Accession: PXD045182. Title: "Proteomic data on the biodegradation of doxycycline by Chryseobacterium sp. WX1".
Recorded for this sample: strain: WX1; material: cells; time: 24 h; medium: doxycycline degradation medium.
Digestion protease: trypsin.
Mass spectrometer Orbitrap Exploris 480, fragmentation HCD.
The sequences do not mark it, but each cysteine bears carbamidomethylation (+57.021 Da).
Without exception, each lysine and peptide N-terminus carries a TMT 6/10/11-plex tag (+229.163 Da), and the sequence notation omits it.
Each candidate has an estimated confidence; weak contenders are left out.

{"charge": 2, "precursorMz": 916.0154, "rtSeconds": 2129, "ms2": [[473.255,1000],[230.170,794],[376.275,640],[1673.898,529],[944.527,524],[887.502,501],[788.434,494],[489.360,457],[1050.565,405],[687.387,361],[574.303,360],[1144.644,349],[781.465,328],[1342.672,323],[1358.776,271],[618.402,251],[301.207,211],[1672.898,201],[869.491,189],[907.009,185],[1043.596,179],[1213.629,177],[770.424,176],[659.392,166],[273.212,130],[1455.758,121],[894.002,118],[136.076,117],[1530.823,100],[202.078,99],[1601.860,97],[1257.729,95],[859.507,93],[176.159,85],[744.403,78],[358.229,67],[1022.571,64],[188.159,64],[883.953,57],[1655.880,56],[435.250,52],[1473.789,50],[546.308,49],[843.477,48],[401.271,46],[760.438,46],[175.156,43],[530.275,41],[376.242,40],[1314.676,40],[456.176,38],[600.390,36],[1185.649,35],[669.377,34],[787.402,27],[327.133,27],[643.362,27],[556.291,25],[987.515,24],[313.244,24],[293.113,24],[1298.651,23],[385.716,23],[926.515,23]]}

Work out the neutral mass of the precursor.
The m/z less the proton mass (1.00728), all multiplied by 2, is 1830.016 Da.

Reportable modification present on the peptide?
No, none to report.

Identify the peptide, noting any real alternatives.
1) AGDTITVYYEIK (0.99)

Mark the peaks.
136.076 Y immonium; 230.170 tag ion; 273.212 a1; 293.113 internal-YE; 301.207 b1; 327.133 internal-YY; 358.229 b2; 376.275 y1; 456.176 internal-YYE; 473.255 b3; 489.360 y2; 546.308 a4; 556.291 b4-H2O; 574.303 b4; 600.390 y3-H2O; 618.402 y3; 659.392 a5; 669.377 b5-H2O; 687.387 b5; 760.438 a6; 770.424 b6-H2O; 781.465 y4; 788.434 b6; 859.507 a7; 869.491 b7-H2O; 887.502 b7; 907.009 p-H2O 2+; 926.515 y5-H2O; 944.527 y5; 1022.571 a8; 1043.596 y6; 1050.565 b8; 1144.644 y7; 1213.629 b9; 1257.729 y8; 1314.676 a10; 1342.672 b10; 1358.776 y9; 1455.758 b11; 1530.823 y11

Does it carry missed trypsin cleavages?
There are none.

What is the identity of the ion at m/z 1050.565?
Peak m/z 1050.565 -> b8: the first 8 residues (AGDTITVY), charge 1+.

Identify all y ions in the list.
y1, y2, y3, y4, y5, y6, y7, y8, y9 and y11.

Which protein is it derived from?
Large ribosomal subunit protein bL19 (rplS, A0A1Z3VXZ7, Chryseobacterium indologenes), residues 22 to 33; it is shared, with other genes numbering 1.